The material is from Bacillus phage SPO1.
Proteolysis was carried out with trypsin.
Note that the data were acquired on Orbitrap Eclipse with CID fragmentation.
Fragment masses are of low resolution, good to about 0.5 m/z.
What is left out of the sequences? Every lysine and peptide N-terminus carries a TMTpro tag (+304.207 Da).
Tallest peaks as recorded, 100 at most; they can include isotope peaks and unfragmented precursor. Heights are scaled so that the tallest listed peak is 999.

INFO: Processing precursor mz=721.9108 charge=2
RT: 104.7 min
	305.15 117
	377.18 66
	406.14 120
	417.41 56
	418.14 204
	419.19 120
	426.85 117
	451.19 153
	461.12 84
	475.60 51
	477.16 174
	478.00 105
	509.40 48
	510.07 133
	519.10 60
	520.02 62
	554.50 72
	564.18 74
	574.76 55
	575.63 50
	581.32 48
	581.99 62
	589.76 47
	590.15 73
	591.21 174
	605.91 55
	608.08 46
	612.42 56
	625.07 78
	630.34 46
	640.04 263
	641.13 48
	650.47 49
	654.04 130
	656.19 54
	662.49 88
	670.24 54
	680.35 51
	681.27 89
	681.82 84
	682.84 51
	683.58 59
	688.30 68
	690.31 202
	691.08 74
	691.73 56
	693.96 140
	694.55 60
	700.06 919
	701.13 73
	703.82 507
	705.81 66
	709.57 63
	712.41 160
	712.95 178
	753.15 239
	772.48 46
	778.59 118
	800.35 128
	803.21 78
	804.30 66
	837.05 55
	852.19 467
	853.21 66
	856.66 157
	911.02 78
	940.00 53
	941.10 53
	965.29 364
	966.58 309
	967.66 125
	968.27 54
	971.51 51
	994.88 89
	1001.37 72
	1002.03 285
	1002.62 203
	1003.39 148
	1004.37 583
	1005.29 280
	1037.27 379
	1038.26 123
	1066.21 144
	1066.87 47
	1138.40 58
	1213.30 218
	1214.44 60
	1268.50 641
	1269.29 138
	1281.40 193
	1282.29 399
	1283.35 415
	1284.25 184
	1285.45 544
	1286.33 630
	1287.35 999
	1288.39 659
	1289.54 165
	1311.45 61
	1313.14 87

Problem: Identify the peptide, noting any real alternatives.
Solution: TAYLVITSDR (prob. 0.99)

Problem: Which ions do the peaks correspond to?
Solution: 591.21 (y5), 690.31 (y6 +V), 803.21 (y7 +L), 966.58 (y8 +Y), 1037.27 (y9 +A), 519.10 (y9²⁺), 406.14 (b1 +T), 477.16 (b2 +A), 640.04 (b3 +Y), 753.15 (b4 +L), 852.19 (b5 +V), 965.29 (b6 +I), 1066.21 (b7 +T), 1268.50 (b9 +SD), 712.95 (precursor-H2O²⁺), 641.13 (b3 iso1), 853.21 (b5 iso1), 967.66 (y8 iso1), 1038.26 (y9 iso1)

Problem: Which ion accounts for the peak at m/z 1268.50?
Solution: The ion b9 gives the peak at m/z 1268.50; it corresponds to the first 9 residues (TAYLVITSD), charge 1+.